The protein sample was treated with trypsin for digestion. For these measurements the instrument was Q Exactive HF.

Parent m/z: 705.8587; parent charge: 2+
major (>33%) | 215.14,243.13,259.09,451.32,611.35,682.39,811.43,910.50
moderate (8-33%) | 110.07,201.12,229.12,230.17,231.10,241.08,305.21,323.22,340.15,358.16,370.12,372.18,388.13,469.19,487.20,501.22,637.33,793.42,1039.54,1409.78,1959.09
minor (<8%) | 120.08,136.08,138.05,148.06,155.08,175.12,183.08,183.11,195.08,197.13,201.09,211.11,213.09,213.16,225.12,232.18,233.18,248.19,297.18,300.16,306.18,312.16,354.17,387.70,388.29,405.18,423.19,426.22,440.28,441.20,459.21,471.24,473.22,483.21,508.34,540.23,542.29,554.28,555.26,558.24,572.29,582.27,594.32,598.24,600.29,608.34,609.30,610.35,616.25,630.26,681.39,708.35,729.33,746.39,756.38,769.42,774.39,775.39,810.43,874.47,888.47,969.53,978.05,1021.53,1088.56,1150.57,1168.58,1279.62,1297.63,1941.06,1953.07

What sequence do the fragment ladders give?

A neutral mass of 1409.703 Da follows from the precursor at m/z 705.8587 with charge 2+.

y series, read from the C-terminus, beginning at water plus a proton (19.018):
y1 451.32: +432.30 = K(+304.21)
y2 611.35: +160.03 = C(+57.02)
y3 682.39: +71.04 = A
y4 811.43: +129.04 = E
y5 910.50: +99.07 = V
y6 1039.54: +129.04 = E
y7 1168.58: +129.04 = E
y8 1297.63: +129.05 = E
Delta (MH+ - last y): 113.08 = L/I

We read the b series from the N-terminus, starting from a proton (1.007):
b2 243.13: +242.12 = possibly E + L/I (order not shown)
b3 372.18: +129.05 = E
b4 501.22: +129.04 = E
b5 600.29: +99.07 = V
b6 729.33: +129.04 = E
Step from the final b ion to the whole peptide (MH+ - H2O): 663.37 = an open gap

The peptide comes out as IEEEVEAC[Carbamidomethyl]K[TMTpro], calculated mass 1409.703 Da. Note that the steps do not separate L from I.

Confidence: confident
Fragment matches: 451.32 is y1+; 611.35 is y2+; 682.39 is y3+; 811.43 is y4+; 910.50 is y5+; 1039.54 is y6+; 1168.58 is y7+; 1297.63 is y8+; 243.13 is b2+; 372.18 is b3+; 501.22 is b4+; 600.29 is b5+; 729.33 is b6+; 594.32 is y2-NH3+; 793.42 is y4-H2O+; 1021.53 is y6-H2O+; 1150.57 is y7-H2O+; 1279.62 is y8-H2O+; 225.12 is b2-H2O+; 354.17 is b3-H2O+; 483.21 is b4-H2O+; 582.27 is b5-H2O+; 215.14 is a2+; 473.22 is a4+; 572.29 is a5+; 183.08 is internal-EA-H2O; 201.09 is internal-EA; 201.12 is internal-EV-CO; 211.11 is internal-EV-H2O; 229.12 is internal-EV; 231.10 is internal-EE-CO; 241.08 is internal-EE-H2O; 259.09 is internal-EE; 300.16 is internal-VEA; 340.15 is internal-EEV-H2O; 358.16 is internal-EEV; 370.12 is internal-EEE-H2O; 388.13 is internal-EEE; 487.20 is internal-EEEV; 305.21 is intact tag